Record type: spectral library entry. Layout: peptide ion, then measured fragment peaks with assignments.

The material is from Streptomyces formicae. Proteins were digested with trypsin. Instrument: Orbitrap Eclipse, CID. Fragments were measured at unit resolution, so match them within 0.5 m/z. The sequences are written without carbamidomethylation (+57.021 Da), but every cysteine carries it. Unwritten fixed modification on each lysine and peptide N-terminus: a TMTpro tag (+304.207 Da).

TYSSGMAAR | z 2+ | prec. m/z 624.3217
230.2	6	?
300.2	6	y3-NH3
305.3	6	?
406.2	13	b1
501.5	6	?
551.8	7	?
569.3	10	b2
570.5	6	?
571.7	11	?
572.1	6	?
576.5	6	?
580.2	6	?
583.5	7	?
588.3	14	?
588.9	19	?
589.4	25	?
592.2	10	y6
592.6	10	?
593.2	6	?
593.6	9	?
594.1	6	?
597.3	8	?
597.8	21	?
598.4	10	?
601.6	6	?
602.3	21	?
603.1	8	?
603.5	19	?
606.4	61	?
606.9	11	?
607.8	6	?
609.1	7	?
609.7	6	?
612.2	5	?
612.7	15	?
614.9	5	?
615.3	75	parent-H2O++
615.9	11	?
642.3	19	?
642.8	16	?
660.6	8	?
679.4	7	y7
702.5	6	?
800.5	20	b5
842.4	23	y8
931.4	23	b6
943.4	10	?
1002.5	22	b7
1016.4	6	?
1018.5	21	?
1072.3	5	?
1073.5	32	b8
1074.4	7	b8 M+1
1086.5	20	?
1087.5	100	?
1088.4	37	?
1089.5	49	?
1090.5	89	?
1091.5	74	?
1092.5	66	?
1093.5	47	?
1094.4	7	?
1116.5	8	?
1117.4	5	?
Assignment confidence: very strong, 99%